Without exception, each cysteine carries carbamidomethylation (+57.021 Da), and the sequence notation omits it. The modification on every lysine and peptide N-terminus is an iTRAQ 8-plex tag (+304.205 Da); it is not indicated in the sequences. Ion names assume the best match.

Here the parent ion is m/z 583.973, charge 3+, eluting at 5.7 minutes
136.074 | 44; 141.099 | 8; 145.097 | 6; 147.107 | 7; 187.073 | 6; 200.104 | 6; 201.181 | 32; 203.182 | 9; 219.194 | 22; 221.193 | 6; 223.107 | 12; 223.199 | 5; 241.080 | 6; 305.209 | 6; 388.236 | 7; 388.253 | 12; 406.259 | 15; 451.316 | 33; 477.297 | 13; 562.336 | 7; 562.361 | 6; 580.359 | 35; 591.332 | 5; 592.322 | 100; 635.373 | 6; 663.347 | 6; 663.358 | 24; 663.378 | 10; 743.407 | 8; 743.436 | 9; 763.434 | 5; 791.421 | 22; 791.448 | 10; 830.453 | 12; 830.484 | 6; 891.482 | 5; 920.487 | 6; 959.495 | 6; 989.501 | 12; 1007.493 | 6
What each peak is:
451.32,y1 +K
580.36,y2 +E
830.45,y4 +SY
959.50,y5 +E
406.26,b1 +T
477.30,b2 +A
592.32,b3 +D
663.36,b4 +A
791.42,b5 +Q
1007.49,b7 +ES
187.07,internal-AD
200.10,internal-AQ
136.07,immonium Y
305.21,cleaved tag
Suggested sequence: TADAQESYEK (prob. 0.99)
Chemical formula: C61[13C]14H120N18[15N]2O27
Calculated monoisotopic mass: 1748.9042 Da
Matched intensity: 58%
Cleavages seen: 9 of 9
Protein's organism: Arachis hypogaea
Measured neutral mass: 1748.897 Da

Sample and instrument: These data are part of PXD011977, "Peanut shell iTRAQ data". The analysed material came from Arachis hypogaea. The sample: run type: fraction series; material: shell; extract: high-pH reversed-phase peptide fraction; itraq channels: mixed treatment conditions. The digestion used trypsin. Data acquired on TripleTOF 5600.